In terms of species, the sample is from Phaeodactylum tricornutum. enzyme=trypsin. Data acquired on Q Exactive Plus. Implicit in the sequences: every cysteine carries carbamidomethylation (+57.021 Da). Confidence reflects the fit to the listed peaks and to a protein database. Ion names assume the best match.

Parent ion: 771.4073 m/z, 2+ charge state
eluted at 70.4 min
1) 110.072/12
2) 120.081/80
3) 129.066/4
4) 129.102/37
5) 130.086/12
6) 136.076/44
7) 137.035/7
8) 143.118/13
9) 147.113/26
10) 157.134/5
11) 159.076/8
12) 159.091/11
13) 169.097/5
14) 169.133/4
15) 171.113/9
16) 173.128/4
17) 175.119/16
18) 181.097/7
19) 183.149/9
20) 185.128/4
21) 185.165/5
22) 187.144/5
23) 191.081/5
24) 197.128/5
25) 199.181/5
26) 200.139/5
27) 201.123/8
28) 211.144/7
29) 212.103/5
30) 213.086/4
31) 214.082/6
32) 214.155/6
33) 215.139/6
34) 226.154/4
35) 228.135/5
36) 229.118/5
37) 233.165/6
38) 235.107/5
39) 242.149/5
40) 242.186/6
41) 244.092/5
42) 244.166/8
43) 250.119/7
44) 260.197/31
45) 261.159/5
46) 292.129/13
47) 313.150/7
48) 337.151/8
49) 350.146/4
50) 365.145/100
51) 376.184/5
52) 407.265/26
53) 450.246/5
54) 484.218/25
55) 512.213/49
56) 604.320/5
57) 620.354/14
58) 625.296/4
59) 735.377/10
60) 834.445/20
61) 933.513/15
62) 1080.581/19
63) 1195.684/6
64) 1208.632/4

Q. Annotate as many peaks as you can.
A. imm F (120.081); imm Y (136.076); a2+ (143.118); b2+ (171.113); y1+ (175.119); y3+ (450.246); y5+ (620.354); y6+ (735.377); y7+ (834.445); y8+ (933.513); y9+ (1080.581); y10+ (1208.632)

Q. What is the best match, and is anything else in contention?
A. VAYQFVVDAVFQR
Confidence: almost certain